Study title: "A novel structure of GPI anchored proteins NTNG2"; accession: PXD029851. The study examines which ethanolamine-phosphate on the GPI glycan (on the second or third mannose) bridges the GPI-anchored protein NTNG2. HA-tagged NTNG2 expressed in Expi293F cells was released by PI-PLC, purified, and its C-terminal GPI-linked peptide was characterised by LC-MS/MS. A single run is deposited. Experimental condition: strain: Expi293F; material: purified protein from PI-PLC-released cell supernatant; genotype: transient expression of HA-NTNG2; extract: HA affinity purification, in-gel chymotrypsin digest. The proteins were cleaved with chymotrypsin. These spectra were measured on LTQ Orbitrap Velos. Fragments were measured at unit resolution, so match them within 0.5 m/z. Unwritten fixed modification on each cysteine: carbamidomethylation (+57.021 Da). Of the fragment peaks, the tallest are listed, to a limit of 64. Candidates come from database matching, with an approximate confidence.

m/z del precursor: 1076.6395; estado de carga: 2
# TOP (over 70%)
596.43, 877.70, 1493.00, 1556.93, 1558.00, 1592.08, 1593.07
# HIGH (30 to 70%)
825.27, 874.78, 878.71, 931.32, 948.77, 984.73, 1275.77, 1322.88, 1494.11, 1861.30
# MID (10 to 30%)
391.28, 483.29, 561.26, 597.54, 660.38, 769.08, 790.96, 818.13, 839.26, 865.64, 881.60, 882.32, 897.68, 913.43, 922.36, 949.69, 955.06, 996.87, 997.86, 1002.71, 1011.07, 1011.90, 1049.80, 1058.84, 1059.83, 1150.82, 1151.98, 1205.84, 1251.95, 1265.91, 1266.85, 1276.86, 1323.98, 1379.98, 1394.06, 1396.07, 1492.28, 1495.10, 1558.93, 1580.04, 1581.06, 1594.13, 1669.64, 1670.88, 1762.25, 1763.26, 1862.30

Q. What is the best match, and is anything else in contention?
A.
- IAGKIIPAIATTTAAVVGLVCL (prob. 99%)

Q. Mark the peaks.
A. 391.28 [y3], 483.29 [b5], 561.26 [y5], 596.43 [b6], 597.54 [b6 M+1], 660.38 [y6], 825.27 [b18(2+)], 877.70 [b9], 878.71 [b9 M+1], 881.60 [b19(2+)], 931.32 [b20(2+)], 948.77 [b10], 949.69 [b10 M+1], 984.73 [y20(2+)], 1002.71 [y10], 1049.80 [b11], 1150.82 [b12], 1151.98 [b12 M+1], 1251.95 [b13], 1275.77 [y13], 1276.86 [y13 M+1], 1322.88 [b14], 1323.98 [b14 M+1], 1394.06 [b15], 1493.00 [b16], 1494.11 [b16 M+1], 1556.93 [y16], 1558.00 [y16 M+1], 1592.08 [b17], 1593.07 [b17 M+1], 1762.25 [b19], 1763.26 [b19 M+1], 1861.30 [b20], 1862.30 [b20 M+1]

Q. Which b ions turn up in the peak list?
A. b5, b6, b9, b10, b11, b12, b13, b14, b15, b16, b17, b18, b19 and b20.

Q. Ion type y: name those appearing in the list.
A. y3, y5, y6, y10, y13, y16 and y20.

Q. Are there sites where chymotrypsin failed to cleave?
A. 1, on the C-terminal side of L19.